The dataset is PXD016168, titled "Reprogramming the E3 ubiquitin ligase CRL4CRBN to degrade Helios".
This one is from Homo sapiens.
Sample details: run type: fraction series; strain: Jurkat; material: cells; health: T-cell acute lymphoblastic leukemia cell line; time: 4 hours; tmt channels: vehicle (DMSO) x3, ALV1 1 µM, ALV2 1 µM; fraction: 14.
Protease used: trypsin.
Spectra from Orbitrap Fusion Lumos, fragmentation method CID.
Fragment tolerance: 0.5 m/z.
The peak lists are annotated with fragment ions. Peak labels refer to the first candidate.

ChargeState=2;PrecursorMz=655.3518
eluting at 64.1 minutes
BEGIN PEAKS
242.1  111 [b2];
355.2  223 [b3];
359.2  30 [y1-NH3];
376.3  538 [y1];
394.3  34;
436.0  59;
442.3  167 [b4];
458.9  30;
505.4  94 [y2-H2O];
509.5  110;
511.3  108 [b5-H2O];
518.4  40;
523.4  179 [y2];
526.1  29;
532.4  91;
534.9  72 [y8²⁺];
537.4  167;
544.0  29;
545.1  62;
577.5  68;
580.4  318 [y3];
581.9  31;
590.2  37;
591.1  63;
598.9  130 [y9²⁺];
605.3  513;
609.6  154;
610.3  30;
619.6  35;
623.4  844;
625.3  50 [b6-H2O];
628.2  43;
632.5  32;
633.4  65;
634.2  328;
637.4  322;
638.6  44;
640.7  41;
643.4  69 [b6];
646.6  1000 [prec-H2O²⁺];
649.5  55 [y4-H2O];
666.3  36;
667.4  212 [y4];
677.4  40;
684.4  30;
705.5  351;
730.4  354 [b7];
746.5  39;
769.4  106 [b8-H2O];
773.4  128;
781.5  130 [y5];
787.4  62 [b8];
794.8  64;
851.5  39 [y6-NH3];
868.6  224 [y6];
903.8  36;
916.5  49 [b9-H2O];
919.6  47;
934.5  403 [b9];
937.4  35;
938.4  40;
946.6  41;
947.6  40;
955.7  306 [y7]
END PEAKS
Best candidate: [Acetyl]-AQISSNSGFK[TMT6plex] (99%)
Mass error: +1.1 ppm
Intensity explained: 54%
Bonds covered: 9 of 9
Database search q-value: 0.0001
Source protein: Phosphatidylinositol 4-phosphate 3-kinase C2 domain-containing subunit alpha (PIK3C2A, O00443)
Protein's organism: Homo sapiens
Order taken from the database: none